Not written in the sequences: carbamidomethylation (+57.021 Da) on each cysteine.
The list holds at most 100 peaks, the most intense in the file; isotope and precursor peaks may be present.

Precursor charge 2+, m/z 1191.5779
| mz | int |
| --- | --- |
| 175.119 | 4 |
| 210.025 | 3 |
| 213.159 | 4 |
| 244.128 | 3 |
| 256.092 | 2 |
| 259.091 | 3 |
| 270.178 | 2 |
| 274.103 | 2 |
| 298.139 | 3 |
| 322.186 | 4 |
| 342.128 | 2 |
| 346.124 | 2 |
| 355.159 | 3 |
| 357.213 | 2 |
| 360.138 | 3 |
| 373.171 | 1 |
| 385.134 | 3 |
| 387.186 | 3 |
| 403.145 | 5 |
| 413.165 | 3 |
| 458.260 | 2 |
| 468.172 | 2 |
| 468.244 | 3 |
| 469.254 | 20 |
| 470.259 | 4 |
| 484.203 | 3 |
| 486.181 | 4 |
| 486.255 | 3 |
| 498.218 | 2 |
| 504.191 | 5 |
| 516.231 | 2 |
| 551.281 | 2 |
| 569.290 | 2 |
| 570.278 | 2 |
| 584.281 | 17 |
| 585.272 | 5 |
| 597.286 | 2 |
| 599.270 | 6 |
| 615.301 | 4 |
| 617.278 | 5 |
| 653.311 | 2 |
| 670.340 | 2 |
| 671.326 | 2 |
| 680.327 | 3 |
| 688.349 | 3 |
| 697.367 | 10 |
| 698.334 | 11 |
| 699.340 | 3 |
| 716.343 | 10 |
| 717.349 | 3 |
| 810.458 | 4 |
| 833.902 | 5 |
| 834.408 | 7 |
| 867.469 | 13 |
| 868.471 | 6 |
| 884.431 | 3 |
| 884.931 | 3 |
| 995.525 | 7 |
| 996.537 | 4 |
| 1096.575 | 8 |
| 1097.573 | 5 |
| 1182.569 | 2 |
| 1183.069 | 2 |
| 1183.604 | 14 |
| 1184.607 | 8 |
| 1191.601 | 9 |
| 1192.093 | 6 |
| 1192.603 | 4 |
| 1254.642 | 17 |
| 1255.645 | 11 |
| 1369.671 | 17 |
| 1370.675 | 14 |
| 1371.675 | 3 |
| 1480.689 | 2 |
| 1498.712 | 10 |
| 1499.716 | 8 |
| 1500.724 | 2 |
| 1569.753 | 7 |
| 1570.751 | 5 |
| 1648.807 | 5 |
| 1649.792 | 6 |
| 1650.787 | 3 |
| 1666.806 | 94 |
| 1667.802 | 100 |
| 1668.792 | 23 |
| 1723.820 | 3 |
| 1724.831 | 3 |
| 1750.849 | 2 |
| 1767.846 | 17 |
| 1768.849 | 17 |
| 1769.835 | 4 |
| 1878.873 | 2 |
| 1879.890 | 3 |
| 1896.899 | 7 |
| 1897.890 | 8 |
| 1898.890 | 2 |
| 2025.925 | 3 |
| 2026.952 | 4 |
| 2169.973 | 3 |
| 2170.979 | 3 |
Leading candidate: LVGSEETPAEDASTQGLIDFFR
Probability: 99%
Next best: none
Chemical formula: C104H160N26O38 | Error: +1.1 ppm | Bonds covered: 20 of 21 | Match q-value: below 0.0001 | Protein match: Glucose-6-phosphate isomerase (pgi, Q9HV67) | Order not shown by the fragments: L1-V2
Peak labels: 175.119: y1+; 213.159: b2+; 244.128: internal-VGS; 256.092: internal-GSE-H2O; 259.091: internal-EE; 270.178: b3+; 274.103: internal-GSE; 298.139: internal-PAE; 322.186: y2+; 342.128: internal-EET-H2O; 346.124: internal-SEE; 357.213: b4+; 360.138: internal-EET; 373.171: internal-VGSE; 403.145: internal-GSEE; 413.165: internal-PAED; 458.260: a5+; 468.244: b5-H2O+; 469.254: y3+; 470.259: y3+ isotope; 484.203: internal-PAEDA; 486.255: b5+; 584.281: y4+; 597.286: b6-H2O+; 615.301: b6+; 688.349: a7+; 697.367: y5+; 698.334: b7-H2O+; 699.340: b7-H2O+ isotope; 716.343: b7+; 717.349: b7+ isotope; 810.458: y6+; 833.902: y15++; 834.408: y15++ isotope; 867.469: y7+; 868.471: y7+ isotope; 884.431: b9+; 995.525: y8+; 996.537: y8+ isotope; 1096.575: y9+; 1097.573: y9+ isotope; 1182.569: precursor-H2O++; 1183.069: precursor-H2O++ isotope; 1183.604: y10+; 1184.607: y10+ isotope; 1254.642: y11+; 1255.645: y11+ isotope; 1369.671: y12+; 1370.675: y12+ isotope; 1371.675: y12+ 2nd isotope; 1480.689: y13-H2O+; 1498.712: y13+; 1499.716: y13+ isotope; 1500.724: y13+ 2nd isotope; 1569.753: y14+; 1570.751: y14+ isotope; 1648.807: y15-H2O+; 1649.792: y15-NH3+; 1650.787: y15-NH3+ isotope; 1666.806: y15+; 1667.802: y15+ isotope; 1668.792: y15+ 2nd isotope; 1767.846: y16+; 1768.849: y16+ isotope; 1878.873: y17-H2O+; 1879.890: y17-NH3+; 1896.899: y17+; 1897.890: y17+ isotope; 1898.890: y17+ 2nd isotope; 2025.925: y18+; 2169.973: y20+; 2170.979: y20+ isotope

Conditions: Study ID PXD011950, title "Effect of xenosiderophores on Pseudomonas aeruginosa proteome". The origin of the sample is Pseudomonas aeruginosa PAO1. Cleaved with trypsin. Acquisition was done on Q Exactive.